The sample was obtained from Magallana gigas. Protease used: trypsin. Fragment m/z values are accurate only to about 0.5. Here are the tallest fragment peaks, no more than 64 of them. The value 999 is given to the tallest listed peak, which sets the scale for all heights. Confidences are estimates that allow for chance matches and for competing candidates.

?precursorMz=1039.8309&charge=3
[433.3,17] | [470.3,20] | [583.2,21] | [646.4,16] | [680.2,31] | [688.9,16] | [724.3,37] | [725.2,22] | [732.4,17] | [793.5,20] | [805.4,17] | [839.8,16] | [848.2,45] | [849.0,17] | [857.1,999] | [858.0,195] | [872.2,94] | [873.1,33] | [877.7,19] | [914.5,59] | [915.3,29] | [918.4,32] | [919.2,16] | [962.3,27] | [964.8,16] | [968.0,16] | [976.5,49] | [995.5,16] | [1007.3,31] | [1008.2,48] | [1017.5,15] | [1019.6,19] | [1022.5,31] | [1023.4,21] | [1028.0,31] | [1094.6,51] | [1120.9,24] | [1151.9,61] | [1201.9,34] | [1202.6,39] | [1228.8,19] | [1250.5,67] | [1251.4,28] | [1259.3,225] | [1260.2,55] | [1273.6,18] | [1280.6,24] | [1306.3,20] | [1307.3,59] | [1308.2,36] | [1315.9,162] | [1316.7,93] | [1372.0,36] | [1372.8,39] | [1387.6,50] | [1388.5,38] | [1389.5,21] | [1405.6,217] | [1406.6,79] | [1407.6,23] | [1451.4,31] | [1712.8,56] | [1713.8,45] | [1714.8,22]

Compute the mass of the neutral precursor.
By the relation M = (m/z − 1.00728) × 3, M is 3116.471 Da.

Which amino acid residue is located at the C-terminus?
Lysine, K.

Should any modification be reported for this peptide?
No, none.

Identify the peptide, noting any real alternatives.
1. SEGTILNTNSSSVDPPAAQKEGTTSPDSAQK (very high, 99%)

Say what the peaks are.
470.3 b5-H2O, 583.2 b6-H2O, 857.1 y17^2+, 914.5 y18^2+, 1017.5 b10, 1094.6 y22^2+, 1201.9 y24^2+, 1259.3 y25^2+, 1315.9 y26^2+, 1387.6 b14-H2O, 1405.6 b14, 1406.6 b14 isotope, 1451.4 y29^2+, 1712.8 y17, 1713.8 y17 isotope

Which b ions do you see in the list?
b10 and b14.

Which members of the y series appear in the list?
y17, y18, y22, y24, y25, y26 and y29.

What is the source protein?
Extended synaptotagmin-2 (A0A8W8NU13), residues 573 to 603 (not unique: other genes encoding it, 3).

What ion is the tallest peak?
The ion at m/z 857.1 is y17^2+, corresponding to the last 17 residues (PPAAQKEGTTSPDSAQK), charge 2+.